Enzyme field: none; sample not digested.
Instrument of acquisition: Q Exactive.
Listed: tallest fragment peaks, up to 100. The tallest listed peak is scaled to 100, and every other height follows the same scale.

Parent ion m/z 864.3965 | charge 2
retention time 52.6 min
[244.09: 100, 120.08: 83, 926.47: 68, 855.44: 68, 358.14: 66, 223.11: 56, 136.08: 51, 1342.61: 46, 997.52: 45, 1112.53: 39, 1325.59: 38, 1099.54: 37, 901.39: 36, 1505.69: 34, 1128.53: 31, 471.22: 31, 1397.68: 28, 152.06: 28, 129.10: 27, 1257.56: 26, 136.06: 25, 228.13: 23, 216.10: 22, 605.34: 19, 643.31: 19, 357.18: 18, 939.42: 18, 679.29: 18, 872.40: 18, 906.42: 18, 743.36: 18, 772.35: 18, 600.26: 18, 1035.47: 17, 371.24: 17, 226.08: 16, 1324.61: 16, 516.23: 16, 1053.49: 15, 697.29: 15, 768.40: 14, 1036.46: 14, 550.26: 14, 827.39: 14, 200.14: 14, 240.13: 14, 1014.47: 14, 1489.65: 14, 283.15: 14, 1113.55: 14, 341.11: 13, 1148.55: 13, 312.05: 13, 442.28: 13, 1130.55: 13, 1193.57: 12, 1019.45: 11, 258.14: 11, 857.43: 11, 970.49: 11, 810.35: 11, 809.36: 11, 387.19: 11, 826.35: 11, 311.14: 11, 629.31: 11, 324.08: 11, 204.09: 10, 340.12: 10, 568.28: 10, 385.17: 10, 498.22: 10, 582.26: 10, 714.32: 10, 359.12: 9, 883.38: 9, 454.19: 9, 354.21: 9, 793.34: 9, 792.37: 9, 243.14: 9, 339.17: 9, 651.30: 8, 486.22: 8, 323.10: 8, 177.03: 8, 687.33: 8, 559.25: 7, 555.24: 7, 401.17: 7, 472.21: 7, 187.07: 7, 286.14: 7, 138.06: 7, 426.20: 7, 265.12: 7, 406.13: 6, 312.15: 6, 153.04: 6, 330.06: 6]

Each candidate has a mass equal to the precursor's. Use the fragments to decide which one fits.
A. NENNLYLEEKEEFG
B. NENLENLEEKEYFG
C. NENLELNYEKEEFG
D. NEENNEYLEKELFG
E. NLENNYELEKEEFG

B fits best. Matched b and y ions: 4 for A, 15 for B, 10 for C, 3 for D and 6 for E.

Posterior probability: 99%
Peak labels:
m/z 120.08: immonium F
m/z 136.08: immonium Y
m/z 200.14: internal-NL-CO
m/z 216.10: a2
m/z 223.11: y2
m/z 226.08: b2-H2O
m/z 228.13: internal-NL
m/z 240.13: internal-EK-H2O
m/z 243.14: internal-LE
m/z 244.09: b2
m/z 258.14: internal-EK
m/z 283.15: internal-YF-CO
m/z 311.14: internal-YF
m/z 339.17: internal-ENL-H2O
m/z 340.12: b3-H2O
m/z 341.11: b3-NH3
m/z 357.18: internal-ENL
m/z 358.14: b3
m/z 387.19: internal-EEK
m/z 454.19: b4-NH3
m/z 471.22: b4
m/z 486.22: internal-ENLE
m/z 516.23: internal-EEKE
m/z 568.28: internal-KEYF
m/z 600.26: b5
m/z 643.31: y5
m/z 714.32: b6
m/z 772.35: y6
m/z 810.35: b7-NH3
m/z 827.39: b7
m/z 883.38: y7-H2O
m/z 901.39: y7
m/z 939.42: b8-NH3
m/z 1014.47: y8
m/z 1128.53: y9
m/z 1257.56: y10
m/z 1324.61: b11-H2O
m/z 1325.59: b11-NH3
m/z 1342.61: b11
m/z 1505.69: b12